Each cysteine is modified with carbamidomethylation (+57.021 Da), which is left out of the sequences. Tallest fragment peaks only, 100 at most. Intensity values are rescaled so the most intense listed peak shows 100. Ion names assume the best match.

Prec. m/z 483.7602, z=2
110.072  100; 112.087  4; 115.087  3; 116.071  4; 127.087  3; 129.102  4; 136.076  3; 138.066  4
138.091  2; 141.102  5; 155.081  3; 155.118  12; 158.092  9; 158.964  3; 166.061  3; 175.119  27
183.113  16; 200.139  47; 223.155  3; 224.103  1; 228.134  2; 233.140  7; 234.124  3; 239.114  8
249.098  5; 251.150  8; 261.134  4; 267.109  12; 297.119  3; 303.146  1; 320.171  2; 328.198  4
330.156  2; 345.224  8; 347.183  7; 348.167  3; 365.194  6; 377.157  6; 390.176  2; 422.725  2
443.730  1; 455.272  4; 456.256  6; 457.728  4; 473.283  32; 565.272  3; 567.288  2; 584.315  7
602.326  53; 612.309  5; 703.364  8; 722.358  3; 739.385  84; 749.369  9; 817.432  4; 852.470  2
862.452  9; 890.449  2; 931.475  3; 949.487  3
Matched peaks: {"y1 +R": 175.119, "y3 +GL": 345.224, "y4 +Q": 473.283, "y5 +E": 602.326, "y6 +H": 739.385, "y7 +L": 852.470, "b2 +NL": 228.134, "b3 +H": 365.194, "y1-NH3": 158.092, "y3-NH3": 328.198, "y4-H2O": 455.272, "y4-NH3": 456.256, "y5-H2O": 584.315, "y6-NH3": 722.358, "b3-H2O": 347.183, "b3-NH3": 348.167, "a2": 200.139, "LH-CO internal": 223.155, "HE-CO internal": 239.114, "HE-H2O internal": 249.098, "LH internal": 251.150, "HE internal": 267.109, "immonium H": 110.072, "immonium R-NH3": 112.087}
Likeliest peptide: NLHEQGLR
Posterior probability: 99%
PTMs: none
Precursor error: +1.6 ppm
Backbone bonds with an ion: 6 of 7
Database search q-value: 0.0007
Source protein: Collagen alpha-2(VI) chain (COL6A2, A0A9L0T114)
Position in protein: 190-197
Species: Equus caballus

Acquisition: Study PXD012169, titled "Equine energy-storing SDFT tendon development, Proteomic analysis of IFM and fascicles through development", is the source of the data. The sample is from Equus caballus. Experimental condition: material: superficial digital flexor tendon interfascicular matrix. The digesting enzyme was trypsin. Mass spectrometer used: Q Exactive.